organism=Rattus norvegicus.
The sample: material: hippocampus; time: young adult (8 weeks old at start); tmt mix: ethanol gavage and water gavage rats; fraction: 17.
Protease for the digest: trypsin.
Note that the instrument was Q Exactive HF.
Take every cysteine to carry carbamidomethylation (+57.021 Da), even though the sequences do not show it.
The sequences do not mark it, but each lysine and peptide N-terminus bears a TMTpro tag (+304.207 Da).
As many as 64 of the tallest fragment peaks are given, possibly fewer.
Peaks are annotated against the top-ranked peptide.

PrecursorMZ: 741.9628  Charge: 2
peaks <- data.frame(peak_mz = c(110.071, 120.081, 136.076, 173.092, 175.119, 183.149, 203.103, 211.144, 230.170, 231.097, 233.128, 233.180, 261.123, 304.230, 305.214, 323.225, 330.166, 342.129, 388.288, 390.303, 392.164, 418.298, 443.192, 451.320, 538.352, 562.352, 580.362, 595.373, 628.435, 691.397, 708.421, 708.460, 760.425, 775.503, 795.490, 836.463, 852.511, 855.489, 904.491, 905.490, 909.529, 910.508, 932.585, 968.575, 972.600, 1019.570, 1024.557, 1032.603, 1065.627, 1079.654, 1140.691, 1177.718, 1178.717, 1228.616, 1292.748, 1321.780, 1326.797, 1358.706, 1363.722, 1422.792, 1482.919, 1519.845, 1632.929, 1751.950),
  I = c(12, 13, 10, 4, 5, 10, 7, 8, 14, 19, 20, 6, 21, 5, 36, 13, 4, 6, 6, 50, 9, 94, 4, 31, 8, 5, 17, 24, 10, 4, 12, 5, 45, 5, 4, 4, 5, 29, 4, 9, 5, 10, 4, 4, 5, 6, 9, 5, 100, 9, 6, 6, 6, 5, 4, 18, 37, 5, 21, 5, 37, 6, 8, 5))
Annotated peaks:
451.320 y1+
580.362 y2+
708.421 y3+
855.489 y4+
968.575 y5+
1065.627 y6+
418.298 b1+
628.435 b3+
775.503 b4+
1032.603 b6+
562.352 y2-H2O+
691.397 y3-NH3+
390.303 a1+
1482.919 prec+
183.149 internal PI-CO
211.144 internal PI
120.081 immonium F
305.214 cleaved tag
Candidate: IPIFQEK
Confidence: 0.99
Competing matches: none
Modifications: only the fixed ones
Share of listed intensity explained: 51%
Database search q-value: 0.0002
Organism: Rattus norvegicus
Observed mass: 1481.911 Da
Residues the ladder does not order: none